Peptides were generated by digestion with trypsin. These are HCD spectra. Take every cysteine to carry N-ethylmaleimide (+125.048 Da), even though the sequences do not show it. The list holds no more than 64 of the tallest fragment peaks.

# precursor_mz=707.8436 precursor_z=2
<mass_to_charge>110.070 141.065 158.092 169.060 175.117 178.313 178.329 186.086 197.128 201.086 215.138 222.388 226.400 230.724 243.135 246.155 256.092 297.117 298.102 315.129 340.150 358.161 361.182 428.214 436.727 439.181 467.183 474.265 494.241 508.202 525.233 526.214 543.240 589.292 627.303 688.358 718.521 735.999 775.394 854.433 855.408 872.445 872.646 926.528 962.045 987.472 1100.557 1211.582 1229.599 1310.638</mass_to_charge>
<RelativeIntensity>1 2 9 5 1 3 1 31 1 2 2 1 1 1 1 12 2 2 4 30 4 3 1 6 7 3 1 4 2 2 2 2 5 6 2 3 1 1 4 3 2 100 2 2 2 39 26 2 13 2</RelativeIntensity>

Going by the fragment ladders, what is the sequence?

Neutral precursor mass: 1413.673 Da, from m/z 707.8436 at charge 2+.

Starting from water plus a proton (19.018), the y series reads from the C-terminus:
y1 175.117: +156.099 = R
y2 246.155: +71.038 = A
y3 361.182: +115.027 = D
y4 474.265: +113.083 = L/I
y5 589.292: +115.027 = D
y6 688.358: +99.066 = V
y7 775.394: +87.036 = S
y8 872.445: +97.051 = P
y9 987.472: +115.027 = D
y10 1100.557: +113.085 = L/I
y11 1229.599: +129.042 = E
Mass difference, last y ion to MH+: 185.08 = a mass that would fit A + N, or G + Q

b series, N-terminal end first, starting from the mass of a proton (1.007):
b2 186.086: +185.079 = a mass that would fit A + N, or G + Q
b3 315.129: +129.043 = E
b4 428.214: +113.085 = L/I
b5 543.240: +115.026 = D

That gives (185.079 Da)ELDPSVDLDAR; these steps do not settle the rest. Any L could be I.

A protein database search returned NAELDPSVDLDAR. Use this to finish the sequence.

185.079 Da is NA, whose residues add up to 185.080.
The whole peptide comes to 1413.674 Da, against 1413.673 measured.

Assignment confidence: 0.99
Annotated peaks:
- a2, 158.092
- b2-NH3, 169.060
- y1, 175.117
- b2, 186.086
- int AE, 201.086
- int EL-CO, 215.138
- int EL, 243.135
- y2, 246.155
- b3-H2O, 297.117
- b3-NH3, 298.102
- b3, 315.129
- int ELD-H2O, 340.150
- int ELD, 358.161
- y3, 361.182
- b4, 428.214
- y8^2, 436.727
- y4, 474.265
- y9^2, 494.241
- b5-H2O, 525.233
- b5-NH3, 526.214
- b5, 543.240
- y5, 589.292
- y6, 688.358
- y7, 775.394
- y8-H2O, 854.433
- y8, 872.445
- y9, 987.472
- y10, 1100.557
- y11-H2O, 1211.582
- y11, 1229.599